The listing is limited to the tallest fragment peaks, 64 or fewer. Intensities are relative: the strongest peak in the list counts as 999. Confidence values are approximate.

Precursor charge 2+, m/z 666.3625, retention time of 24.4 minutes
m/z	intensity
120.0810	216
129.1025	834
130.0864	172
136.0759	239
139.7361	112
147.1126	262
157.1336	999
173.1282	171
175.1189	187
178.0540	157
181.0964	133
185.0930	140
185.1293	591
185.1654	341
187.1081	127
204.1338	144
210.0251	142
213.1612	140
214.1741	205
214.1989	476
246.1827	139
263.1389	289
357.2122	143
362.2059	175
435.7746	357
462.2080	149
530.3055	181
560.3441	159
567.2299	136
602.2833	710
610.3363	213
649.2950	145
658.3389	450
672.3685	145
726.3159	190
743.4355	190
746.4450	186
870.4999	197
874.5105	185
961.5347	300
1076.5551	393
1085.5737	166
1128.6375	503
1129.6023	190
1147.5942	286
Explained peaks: {"y1 +K": 147.1126, "y2 +G": 204.1338, "y4 +TG": 362.2059, "y6 +VV": 560.3441, "y8 +SV": 746.4450, "y10 +GA": 874.5105, "y11 +S": 961.5347, "y12 +D": 1076.5551, "y13 +A": 1147.5942, "b2 +AI": 185.1293, "y1-18": 129.1025, "y1-17": 130.0864, "y2-17": 187.1081, "y13-18": 1129.6023, "a2": 157.1336, "internal ASVV": 357.2122}
Proposed sequence: AIADSGASVVVTGGK
Posterior probability: 0.99
Mods: none; Theoretical neutral mass: 1330.7092 Da; Precursor mass error: +0.9 ppm; Share of listed intensity explained: 43%; Protein match: T-complex protein 1 subunit theta isoform X1 (cct8, A0ACD6B7F7); Taxon: Danio rerio; Measured neutral mass: 1330.710 Da; Order taken from the database: A1-I2, G6-A7, S8-V9, T12-G13

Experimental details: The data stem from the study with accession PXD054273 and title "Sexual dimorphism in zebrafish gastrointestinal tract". The sample derives from Danio rerio. Conditions of this sample: material: gastrointestinal tract. The protease used was trypsin. Instrument = Q Exactive HF; fragmentation = HCD.